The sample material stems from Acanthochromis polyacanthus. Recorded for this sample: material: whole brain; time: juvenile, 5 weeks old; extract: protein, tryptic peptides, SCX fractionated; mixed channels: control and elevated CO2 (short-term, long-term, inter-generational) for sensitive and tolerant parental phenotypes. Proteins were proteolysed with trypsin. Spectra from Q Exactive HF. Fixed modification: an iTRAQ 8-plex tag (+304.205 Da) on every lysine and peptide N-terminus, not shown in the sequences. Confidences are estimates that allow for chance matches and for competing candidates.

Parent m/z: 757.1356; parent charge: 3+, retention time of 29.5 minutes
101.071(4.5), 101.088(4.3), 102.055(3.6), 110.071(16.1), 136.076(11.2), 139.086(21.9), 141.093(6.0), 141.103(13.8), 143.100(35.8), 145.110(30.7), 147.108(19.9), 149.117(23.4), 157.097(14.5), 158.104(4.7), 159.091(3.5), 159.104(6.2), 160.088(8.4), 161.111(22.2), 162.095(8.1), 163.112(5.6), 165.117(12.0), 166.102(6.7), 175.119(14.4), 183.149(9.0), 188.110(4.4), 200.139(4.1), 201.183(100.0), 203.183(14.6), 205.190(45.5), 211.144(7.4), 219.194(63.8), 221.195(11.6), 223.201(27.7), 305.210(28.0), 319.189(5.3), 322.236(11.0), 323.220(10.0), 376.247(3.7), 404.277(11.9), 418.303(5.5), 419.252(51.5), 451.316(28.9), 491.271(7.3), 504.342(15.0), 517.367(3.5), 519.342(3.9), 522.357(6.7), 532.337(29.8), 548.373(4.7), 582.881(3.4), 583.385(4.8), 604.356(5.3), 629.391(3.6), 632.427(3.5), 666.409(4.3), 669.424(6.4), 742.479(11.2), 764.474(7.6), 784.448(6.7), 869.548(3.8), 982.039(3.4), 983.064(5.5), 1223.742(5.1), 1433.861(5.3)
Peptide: NIPIPTLKDFAK
Confidence in the match: 99%
Not ruled out: none in contention
Mods: only the fixed ones | Elemental formula: C85[13C]21H177N24[15N]3O26 | Error: -5.5 ppm | Intensity explained: 22% | Cleavages seen: 8 of 11 | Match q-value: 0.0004 | Neutral mass: 2268.385 Da | Stretches of unproven order: P5-K8
Fragment ions: [(305.210, "cleaved tag"), (419.252, "b(1)"), (451.316, "y(1)"), (504.342, "a(2)"), (522.357, "y(2)"), (532.337, "b(2)"), (629.391, "b(3)"), (669.424, "y(3)"), (742.479, "b(4)"), (764.474, "y(8)++"), (784.448, "y(4)"), (869.548, "y(10)++")]